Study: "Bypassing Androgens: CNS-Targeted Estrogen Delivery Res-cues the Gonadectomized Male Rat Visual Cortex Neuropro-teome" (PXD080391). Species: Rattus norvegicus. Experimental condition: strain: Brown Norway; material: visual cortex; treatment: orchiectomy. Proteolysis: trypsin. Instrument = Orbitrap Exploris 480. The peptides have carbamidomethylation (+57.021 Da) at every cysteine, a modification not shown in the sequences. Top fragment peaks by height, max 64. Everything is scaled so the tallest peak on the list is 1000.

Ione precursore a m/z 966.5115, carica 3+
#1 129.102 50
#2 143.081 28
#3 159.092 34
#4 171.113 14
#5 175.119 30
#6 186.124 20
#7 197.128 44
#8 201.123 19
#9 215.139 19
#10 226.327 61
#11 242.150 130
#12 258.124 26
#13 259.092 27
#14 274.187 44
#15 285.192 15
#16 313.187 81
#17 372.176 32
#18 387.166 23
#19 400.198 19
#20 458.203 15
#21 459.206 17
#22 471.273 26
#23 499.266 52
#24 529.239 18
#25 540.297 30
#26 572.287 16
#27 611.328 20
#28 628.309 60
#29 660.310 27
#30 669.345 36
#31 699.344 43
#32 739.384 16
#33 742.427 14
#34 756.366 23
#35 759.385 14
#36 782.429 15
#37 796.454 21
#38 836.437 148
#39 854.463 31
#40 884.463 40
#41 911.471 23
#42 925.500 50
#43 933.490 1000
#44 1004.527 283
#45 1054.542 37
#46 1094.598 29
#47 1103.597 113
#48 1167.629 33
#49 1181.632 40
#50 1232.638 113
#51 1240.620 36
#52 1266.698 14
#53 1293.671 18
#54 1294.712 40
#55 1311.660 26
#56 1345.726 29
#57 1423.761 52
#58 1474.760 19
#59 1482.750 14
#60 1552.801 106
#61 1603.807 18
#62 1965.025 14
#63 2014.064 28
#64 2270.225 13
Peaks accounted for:
143.081,b2
159.092,Imm-W
171.113,internal-AV
175.119,y1
186.124,internal-GK
201.123,internal-LS
242.150,b3
258.124,internal-AW
259.092,internal-EE
274.187,y2
285.192,a4
313.187,b4
372.176,internal-IEE
387.166,internal-AWE
458.203,internal-AWEA
459.206,internal-SIEE
471.273,a5
499.266,b5
611.328,y5
628.309,b6
660.310,internal-PPQAHE
669.345,internal-PLSIEE
699.344,b7
739.384,y6
756.366,b8
836.437,y7
884.463,b9
933.490,y8
1004.527,y9
1094.598,b11
1103.597,y10
1181.632,b12
1232.638,y11
1294.712,b13
1345.726,y12
1423.761,b14
1474.760,y13
1552.801,b15
1603.807,y14
1965.025,b19
2014.064,y18
2270.225,y21
Potential peptides:
  AAVAWEAGKPLSIEEIEVAPPQAHEVR, very high
PTMs: none
Molecular formula: C130H205N35O40
Calculated monoisotopic mass: 2896.5083 Da
Precursor error: +1.5 ppm
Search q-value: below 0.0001
Measured neutral mass: 2896.513 Da
Stretches of unproven order: P10-L11, A23-E25